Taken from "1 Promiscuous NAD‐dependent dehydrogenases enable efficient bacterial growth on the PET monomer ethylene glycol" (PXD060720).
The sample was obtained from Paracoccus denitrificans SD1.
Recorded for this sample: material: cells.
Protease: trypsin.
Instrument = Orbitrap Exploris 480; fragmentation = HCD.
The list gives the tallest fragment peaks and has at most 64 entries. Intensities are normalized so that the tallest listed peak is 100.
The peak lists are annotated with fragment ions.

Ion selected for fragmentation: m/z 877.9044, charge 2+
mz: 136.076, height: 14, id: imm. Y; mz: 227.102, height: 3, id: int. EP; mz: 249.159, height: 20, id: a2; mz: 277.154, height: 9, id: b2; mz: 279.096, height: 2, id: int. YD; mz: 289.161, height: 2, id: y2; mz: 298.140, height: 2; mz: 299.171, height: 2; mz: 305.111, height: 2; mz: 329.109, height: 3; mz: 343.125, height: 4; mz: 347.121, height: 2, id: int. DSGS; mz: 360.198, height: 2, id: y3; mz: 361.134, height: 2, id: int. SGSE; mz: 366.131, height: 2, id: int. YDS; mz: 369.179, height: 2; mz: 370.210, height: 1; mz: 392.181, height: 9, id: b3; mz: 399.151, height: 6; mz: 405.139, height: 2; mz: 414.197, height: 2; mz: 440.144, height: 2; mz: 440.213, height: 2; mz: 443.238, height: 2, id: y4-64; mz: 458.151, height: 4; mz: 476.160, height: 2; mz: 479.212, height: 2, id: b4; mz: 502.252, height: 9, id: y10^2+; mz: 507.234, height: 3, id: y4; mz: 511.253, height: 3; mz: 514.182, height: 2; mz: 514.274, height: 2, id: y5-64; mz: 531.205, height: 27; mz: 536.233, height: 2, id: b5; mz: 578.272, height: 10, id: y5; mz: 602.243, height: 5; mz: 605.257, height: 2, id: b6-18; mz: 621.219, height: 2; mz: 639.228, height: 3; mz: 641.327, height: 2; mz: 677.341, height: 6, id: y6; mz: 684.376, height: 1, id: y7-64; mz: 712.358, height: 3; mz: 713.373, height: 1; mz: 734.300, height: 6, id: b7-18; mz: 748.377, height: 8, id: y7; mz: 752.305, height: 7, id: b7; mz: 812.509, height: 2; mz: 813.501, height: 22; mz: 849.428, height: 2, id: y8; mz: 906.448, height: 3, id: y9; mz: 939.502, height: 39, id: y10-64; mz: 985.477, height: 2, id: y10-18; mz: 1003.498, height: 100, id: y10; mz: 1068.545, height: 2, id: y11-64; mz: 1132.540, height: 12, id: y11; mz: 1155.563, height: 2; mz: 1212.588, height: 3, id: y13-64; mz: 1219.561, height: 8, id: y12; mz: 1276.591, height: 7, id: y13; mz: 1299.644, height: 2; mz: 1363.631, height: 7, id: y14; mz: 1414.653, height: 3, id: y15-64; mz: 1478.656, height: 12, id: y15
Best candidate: IYDSGSEPGTAVAM(ox)ANR
Reliability: 0.99
Chemical formula: C72H115N21O28S | Theoretical neutral mass: 1753.7941 Da | Precursor mass error: +0.1 ppm | Matched intensity: 75% | Bonds covered: 14 of 16 | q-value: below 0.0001 | Protein match: Amino acid/amide ABC transporter substrate-binding protein, HAAT family (Pden_3957, A1B929) | Position in protein: 96-112 | Protein's organism: Paracoccus denitrificans | Observed mass: 1753.794 Da | Residues whose order the peaks leave open: I1-Y2, N16-R17
Further peaks fit a co-eluting peptide: AVQAEAAAPAEAAAPEGDN/2 at m/z 876.90, with b3 299.17, y3 305.11, b4 370.21, y5 531.21, y6 602.24, b7 641.33, b8 712.36